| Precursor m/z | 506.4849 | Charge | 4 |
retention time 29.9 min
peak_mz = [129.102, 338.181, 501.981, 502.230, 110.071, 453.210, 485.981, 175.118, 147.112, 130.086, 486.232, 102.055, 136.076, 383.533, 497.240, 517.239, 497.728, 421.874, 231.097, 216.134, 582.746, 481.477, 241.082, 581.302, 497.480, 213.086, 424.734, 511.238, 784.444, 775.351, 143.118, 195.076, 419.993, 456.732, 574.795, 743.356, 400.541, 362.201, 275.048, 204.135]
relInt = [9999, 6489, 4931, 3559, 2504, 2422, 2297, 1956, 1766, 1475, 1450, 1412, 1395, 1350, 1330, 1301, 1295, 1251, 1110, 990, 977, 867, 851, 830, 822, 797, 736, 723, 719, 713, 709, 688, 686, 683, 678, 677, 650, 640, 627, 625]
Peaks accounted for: a1 102.055, imm. H 110.071, imm. Y 136.076, y1 175.118, int SK 216.134, a2 231.097, b2-H2O 241.082, y2 338.181, y9+++ 383.533, y10+++ 421.874, y7-CH4SO++ 424.734, y3 453.210, y7++ 456.732, precursor-H2O++++ 501.981, precursor-NH3++++ 502.230, y13+++ 517.239, y9++ 574.795, y4 581.302, b11-H2O++ 582.746, y13-CH4SO++ 743.356, y13++ 775.351
Peptide candidates: {"EESKGNDDHVAM[+15.9949]IKDYR": 0.99}
Mods: oxidation on M12
Elemental formula: C83H131N25O32S
Precursor error: -0.4 ppm
Bonds covered: 8 of 16
Source protein: 14-3-3 domain-containing protein (AXG93_1130s1190, A0A176VJA6)

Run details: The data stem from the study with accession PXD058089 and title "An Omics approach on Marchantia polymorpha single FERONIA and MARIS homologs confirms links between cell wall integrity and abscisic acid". The sample comes from Marchantia polymorpha. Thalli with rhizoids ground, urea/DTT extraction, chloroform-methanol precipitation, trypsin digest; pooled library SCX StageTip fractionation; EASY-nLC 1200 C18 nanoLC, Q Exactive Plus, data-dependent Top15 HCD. Sample details: run type: fraction series; material: thallus with rhizoids; pooled conditions: Tak-1, Tak-2, Mpfer-1, Mpmri-1; extract: strong cation exchange fractionation; fraction: SCX fraction 8. Enzyme: trypsin. Fragmentation by HCD; spectra measured on Q Exactive Plus.